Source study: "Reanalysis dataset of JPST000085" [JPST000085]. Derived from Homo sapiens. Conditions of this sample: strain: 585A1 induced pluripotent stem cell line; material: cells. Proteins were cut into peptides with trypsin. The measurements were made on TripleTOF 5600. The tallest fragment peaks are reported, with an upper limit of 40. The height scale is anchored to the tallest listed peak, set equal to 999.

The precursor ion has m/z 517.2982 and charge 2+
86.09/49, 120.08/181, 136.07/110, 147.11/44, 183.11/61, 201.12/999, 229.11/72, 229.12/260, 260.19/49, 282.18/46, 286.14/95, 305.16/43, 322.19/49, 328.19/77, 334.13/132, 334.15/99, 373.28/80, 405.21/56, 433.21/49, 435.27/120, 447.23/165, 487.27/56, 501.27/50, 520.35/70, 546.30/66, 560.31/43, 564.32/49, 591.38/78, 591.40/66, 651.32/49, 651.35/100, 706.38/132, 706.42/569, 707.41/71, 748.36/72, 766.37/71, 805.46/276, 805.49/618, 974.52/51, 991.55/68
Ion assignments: y1 +K (147.11), y2 +L (260.19), y3 +L (373.28), y4 +F (520.35), y5 +A (591.38), y6 +D (706.42), y7 +V (805.49), b2 +DL (229.12), b3 +V (328.19), a2 (201.12), internal VDA (286.14), internal VDAF (433.21), internal DAFL (447.23), imm L/I (86.09), imm F (120.08)
Peptide matches:
1) DLVDAFLLK	99%
Elemental formula: C49H80N10O14; Mass error: -3.6 ppm; Share of listed intensity explained: 63%; Bonds covered: 7 of 8; Protein's organism: Homo sapiens; Measured neutral mass: 1032.582 Da; Stretches of unproven order: D1-L2